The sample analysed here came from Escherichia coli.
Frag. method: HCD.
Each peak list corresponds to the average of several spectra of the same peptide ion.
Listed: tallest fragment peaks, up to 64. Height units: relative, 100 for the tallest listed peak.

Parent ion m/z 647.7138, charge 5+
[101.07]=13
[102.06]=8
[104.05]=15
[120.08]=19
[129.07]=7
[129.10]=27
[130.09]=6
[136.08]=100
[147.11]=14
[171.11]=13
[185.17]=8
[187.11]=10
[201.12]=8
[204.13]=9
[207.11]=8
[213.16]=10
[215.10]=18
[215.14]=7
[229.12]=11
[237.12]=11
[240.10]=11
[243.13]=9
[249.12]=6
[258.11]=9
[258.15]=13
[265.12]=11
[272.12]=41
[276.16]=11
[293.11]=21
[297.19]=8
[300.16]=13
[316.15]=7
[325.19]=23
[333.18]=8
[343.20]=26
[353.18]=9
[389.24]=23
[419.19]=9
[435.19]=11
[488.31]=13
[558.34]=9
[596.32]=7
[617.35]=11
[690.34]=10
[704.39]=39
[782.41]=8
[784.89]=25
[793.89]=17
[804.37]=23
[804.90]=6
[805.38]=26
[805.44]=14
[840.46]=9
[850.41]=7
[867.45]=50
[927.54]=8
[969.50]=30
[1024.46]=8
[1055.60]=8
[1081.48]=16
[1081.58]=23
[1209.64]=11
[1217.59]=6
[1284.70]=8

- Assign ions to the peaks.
  147.11 [y1 +K] | 276.16 [y2 +E] | 389.24 [y3 +L] | 488.31 [y4 +V] | 617.35 [y5 +E] | 704.39 [y6 +S] | 867.45 [y7 +Y] | 1081.58 [y9 +LT] | 1209.64 [y10 +Q] | 215.10 [b2 +VD] | 272.12 [b3 +G] | 805.38 [b8] | 793.89 [b16++] | 129.10 [y1-H2O] | 130.09 [y1-NH3] | 258.15 [y2-H2O] | 596.32 [y10-H2O++] | 353.18 [b4-H2O] | 784.89 [b16-H2O++] | 187.11 [a2] | 185.17 [int. VL-CO] | 201.12 [int. EV-CO] | 213.16 [int. VL] | 215.14 [int. LT] | 229.12 [int. EV] | 237.12 [int. TY-CO] | 240.10 [int. EQ-H2O] | 243.13 [int. LE] | 249.12 [int. FT] | 258.11 [int. EQ] | 265.12 [int. TY] | 293.11 [int. YE] | 297.19 [int. PAK] | 316.15 [int. SEV] | 325.19 [int. QLT-H2O] | 343.20 [int. QLT] | 419.19 [int. DGVF] | 435.19 [int. FTAD] | 101.07 [imm. Q] | 102.06 [imm. E] | 104.05 [imm. M] | 120.08 [imm. F] | 136.08 [imm. Y]

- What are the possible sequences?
  1. VDGVFTADPAKDPTATM(+15.99)YEQLTYSEVLEK (prob. 98%)

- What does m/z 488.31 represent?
  m/z: 488.31 | Ion: y4 | Description: the last 4 residues (VLEK), charge 1+

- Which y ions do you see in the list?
  y1, y2, y3, y4, y5, y6, y7, y9 and y10.